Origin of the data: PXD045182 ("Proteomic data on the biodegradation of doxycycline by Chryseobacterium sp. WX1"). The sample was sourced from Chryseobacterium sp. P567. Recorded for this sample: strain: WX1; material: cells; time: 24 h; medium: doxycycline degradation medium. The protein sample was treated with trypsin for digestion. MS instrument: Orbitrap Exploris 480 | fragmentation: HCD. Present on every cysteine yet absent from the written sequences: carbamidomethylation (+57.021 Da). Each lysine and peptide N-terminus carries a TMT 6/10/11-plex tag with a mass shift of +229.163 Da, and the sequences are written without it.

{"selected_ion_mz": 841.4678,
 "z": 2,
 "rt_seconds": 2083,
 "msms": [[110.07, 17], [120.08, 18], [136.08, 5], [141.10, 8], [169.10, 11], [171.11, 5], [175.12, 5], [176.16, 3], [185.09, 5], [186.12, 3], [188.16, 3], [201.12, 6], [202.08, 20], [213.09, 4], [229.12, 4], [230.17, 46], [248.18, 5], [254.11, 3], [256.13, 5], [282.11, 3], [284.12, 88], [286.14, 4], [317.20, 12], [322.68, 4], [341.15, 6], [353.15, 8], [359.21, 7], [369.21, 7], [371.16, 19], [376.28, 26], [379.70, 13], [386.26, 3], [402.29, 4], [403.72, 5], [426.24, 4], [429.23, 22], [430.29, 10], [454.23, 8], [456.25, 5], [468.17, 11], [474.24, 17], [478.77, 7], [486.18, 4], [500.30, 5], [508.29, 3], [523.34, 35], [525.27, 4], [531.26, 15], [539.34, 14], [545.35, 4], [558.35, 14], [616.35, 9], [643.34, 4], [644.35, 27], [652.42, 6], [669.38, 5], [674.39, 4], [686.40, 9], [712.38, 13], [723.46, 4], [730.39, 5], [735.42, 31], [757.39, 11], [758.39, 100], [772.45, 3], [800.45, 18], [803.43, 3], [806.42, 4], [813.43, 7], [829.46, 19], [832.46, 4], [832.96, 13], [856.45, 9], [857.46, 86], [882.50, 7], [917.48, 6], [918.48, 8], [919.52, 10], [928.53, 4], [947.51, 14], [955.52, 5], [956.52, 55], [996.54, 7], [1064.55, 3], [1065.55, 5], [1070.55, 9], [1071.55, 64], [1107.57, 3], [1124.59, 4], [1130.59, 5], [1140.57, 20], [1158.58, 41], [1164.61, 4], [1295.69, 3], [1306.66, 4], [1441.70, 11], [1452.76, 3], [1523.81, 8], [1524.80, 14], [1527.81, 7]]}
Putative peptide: SLQQNFPDFK 0.99
PTMs: only the fixed ones | Formula: C72[13C]8H122N16[15N]2O21 | Calculated monoisotopic mass: 1680.9241 Da | Error: -1.8 ppm | Bond coverage: 8 of 9 | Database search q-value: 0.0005 | Neutral mass: 1680.921 Da
Peak assignments: 120.08 = imm. F | 230.17 = tag ion | 317.20 = b1 | 376.28 = y1 | 402.29 = a2 | 430.29 = b2 | 523.34 = y2 | 558.35 = b3 | 669.38 = b4-NH3 | 686.40 = b4 | 735.42 = y4 | 772.45 = a5 | 800.45 = b5 | 832.46 = precursor-H2O(2+) | 832.96 = precursor-NH3(2+) | 882.50 = y5 | 919.52 = a6 | 947.51 = b6 | 996.54 = y6 | 1107.57 = y7-NH3 | 1124.59 = y7 | 1306.66 = b9